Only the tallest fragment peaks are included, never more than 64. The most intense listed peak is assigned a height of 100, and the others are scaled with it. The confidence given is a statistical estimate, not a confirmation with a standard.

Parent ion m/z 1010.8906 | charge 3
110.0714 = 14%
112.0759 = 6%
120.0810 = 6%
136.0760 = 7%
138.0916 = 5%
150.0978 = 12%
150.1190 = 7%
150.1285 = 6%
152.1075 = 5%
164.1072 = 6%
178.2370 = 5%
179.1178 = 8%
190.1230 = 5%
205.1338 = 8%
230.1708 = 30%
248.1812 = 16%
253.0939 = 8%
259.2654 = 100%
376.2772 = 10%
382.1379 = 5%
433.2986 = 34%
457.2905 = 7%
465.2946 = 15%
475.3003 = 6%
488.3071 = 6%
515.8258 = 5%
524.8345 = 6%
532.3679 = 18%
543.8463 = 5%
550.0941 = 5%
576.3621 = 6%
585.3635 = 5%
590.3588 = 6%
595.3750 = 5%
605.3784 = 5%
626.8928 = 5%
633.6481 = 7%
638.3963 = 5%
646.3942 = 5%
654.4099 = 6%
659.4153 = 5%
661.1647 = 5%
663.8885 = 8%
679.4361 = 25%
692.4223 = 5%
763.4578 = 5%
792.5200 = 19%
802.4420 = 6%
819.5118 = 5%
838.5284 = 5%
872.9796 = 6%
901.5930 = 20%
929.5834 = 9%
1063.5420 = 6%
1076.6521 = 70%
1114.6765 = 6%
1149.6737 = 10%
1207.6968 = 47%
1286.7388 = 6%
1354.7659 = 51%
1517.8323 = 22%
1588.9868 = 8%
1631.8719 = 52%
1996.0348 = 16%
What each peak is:
b6: 1076.6521
b10: 1631.8719
b8: 1354.7659
b7: 1207.6968
y2: 433.2986
whole tag: 230.1708
y4: 679.4361
b9: 1517.8323
a5: 901.5930
y5: 792.5200
y3: 532.3679
b5++: 465.2946
imm H: 110.0714
y8: 1149.6737
y1: 376.2772
b5: 929.5834
int HD: 253.0939
imm Y: 136.0760
b14++: 1063.5420
y9: 1286.7388
b11++: 872.9796
imm F: 120.0810
int HDE: 382.1379
Peptide call: (tmt)-DK(tmt)GGIFMFYNIHDELLFVGK(tmt)
Est. probability: 99%
Other contenders: nothing close
Error: -5.2 ppm | Intensity explained: 58% | Bond coverage: 14 of 19 | Order taken from the database: D1-I5, D13-E14

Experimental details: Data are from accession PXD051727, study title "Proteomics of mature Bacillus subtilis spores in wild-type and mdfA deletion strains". Sample species: Bacillus subtilis PY79. Digestion of the proteins employed trypsin. MS instrument: Orbitrap Fusion.